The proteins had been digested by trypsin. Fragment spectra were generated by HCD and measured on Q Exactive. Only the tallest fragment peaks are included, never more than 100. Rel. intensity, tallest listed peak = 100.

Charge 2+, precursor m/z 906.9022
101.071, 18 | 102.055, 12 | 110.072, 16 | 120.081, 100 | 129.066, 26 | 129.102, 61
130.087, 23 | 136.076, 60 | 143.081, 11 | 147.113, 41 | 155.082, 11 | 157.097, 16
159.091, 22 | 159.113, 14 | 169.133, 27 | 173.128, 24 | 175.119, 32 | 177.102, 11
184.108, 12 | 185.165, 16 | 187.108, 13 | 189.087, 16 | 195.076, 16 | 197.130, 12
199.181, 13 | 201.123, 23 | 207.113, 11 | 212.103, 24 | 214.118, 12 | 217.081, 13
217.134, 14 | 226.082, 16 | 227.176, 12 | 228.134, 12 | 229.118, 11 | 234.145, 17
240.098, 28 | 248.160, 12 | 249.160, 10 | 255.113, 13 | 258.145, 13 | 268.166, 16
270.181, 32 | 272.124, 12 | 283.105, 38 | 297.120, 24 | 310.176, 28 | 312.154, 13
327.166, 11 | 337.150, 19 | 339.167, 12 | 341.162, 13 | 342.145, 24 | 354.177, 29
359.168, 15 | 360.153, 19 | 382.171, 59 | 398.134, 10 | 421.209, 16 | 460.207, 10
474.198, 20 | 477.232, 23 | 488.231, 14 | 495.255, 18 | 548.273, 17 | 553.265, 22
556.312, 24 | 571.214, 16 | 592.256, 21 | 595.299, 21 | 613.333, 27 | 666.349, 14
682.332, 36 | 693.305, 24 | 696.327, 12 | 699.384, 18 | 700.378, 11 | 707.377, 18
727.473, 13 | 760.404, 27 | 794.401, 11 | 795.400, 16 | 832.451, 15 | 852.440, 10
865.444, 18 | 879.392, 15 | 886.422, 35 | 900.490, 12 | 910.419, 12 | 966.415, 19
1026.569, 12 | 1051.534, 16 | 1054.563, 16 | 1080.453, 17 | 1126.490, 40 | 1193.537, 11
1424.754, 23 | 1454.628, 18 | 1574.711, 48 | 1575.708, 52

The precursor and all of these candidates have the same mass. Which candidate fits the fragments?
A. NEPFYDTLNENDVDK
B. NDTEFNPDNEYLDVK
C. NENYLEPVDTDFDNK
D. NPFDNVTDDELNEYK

The answer is D, NPFDNVTDDELNEYK.

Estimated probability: 0.99
Fragment annotation: immonium E at 102.055, immonium F at 120.081, y1-H2O+ at 129.102, y1-NH3+ at 130.087, immonium Y at 136.076, y1+ at 147.113, a2+ at 184.108, b2-NH3+ at 195.076, b2+ at 212.103, y2+ at 310.176, b3-H2O+ at 341.162, b3-NH3+ at 342.145, b3+ at 359.168, int PFD at 360.153, y3-H2O+ at 421.209, b4+ at 474.198, y4+ at 553.265, b5-NH3+ at 571.214, y5+ at 666.349, y7+ at 910.419, y9+ at 1126.490, y12+ at 1454.628